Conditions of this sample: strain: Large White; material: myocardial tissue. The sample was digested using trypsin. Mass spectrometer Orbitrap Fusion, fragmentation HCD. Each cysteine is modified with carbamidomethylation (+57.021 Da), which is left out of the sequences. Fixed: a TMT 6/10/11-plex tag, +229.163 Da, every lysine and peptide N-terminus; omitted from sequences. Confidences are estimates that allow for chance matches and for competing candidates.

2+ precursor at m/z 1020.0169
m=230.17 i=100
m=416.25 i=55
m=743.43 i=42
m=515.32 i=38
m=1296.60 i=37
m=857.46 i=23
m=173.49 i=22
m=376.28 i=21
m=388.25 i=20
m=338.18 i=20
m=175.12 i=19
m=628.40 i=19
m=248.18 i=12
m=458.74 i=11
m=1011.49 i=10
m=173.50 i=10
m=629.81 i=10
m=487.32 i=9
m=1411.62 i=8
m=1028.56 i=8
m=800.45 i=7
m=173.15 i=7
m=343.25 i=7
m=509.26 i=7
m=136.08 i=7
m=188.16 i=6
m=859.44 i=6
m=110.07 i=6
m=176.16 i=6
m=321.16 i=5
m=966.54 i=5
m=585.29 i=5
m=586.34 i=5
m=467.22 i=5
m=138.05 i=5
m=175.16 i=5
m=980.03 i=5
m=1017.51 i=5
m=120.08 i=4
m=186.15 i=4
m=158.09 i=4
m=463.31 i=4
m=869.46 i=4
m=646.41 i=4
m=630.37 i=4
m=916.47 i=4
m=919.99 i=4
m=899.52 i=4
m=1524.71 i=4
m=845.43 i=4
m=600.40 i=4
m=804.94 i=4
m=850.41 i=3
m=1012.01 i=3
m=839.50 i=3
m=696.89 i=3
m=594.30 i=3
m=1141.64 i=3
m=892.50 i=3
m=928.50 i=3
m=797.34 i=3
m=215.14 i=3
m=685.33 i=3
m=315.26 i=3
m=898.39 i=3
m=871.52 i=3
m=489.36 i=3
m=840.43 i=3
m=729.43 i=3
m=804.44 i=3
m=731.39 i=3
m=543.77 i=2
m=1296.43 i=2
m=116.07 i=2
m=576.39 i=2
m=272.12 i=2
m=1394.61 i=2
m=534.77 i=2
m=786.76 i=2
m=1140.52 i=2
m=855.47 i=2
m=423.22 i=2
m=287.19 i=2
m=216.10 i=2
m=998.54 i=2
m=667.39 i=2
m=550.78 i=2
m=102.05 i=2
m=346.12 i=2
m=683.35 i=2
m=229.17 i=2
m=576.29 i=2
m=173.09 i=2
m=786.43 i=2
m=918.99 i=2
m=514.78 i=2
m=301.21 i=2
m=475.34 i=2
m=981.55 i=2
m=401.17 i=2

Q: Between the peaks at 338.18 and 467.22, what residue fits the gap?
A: The residue matching the gap of 129.04 is glutamate (E), residue mass 129.04.

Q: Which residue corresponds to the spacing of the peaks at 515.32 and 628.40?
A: The difference is 113.08, which corresponds to leucine or isoleucine (L/I), residue mass 113.08.

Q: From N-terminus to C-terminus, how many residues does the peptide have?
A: Number of residues: 15.

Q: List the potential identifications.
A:
- WVLN[Deamidated]GVELTNSEEYR - 99%

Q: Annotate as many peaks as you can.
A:
* 175.12 = y1 +R
* 338.18 = y2 +Y
* 467.22 = y3 +E
* 797.34 = y6 +NSE
* 898.39 = y7 +T
* 1140.52 = y9 +EL
* 1296.60 = y11 +GV
* 1411.62 = y12 +N[Deamidated]
* 1524.71 = y13 +L
* 416.25 = b1 +W
* 515.32 = b2 +V
* 628.40 = b3 +L
* 743.43 = b4 +N[Deamidated]
* 800.45 = b5 +G
* 899.52 = b6 +V
* 1028.56 = b7 +E
* 1141.64 = b8 +L
* 158.09 = y1-NH3
* 321.16 = y2-NH3
* 1394.61 = y12-NH3
* 388.25 = a1
* 487.32 = a2
* 600.40 = a3
* 871.52 = a6
* 215.14 = internal LT
* 216.10 = internal TN
* 272.12 = internal N[Deamidated]GV
* 346.12 = internal SEE
* 401.17 = internal N[Deamidated]GVE
* 102.05 = E immonium
* 136.08 = Y immonium
* 230.17 = whole tag

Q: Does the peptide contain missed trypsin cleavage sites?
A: Count: 0.

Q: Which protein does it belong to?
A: Titin (A0A480SN35), residues 27860 to 27874 (shared; other genes: 19).

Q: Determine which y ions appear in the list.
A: y1, y2, y3, y6, y7, y9, y11, y12 and y13.

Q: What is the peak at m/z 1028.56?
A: m/z 1028.56 = b7; the first 7 residues (WVLNGVE), charge 1+.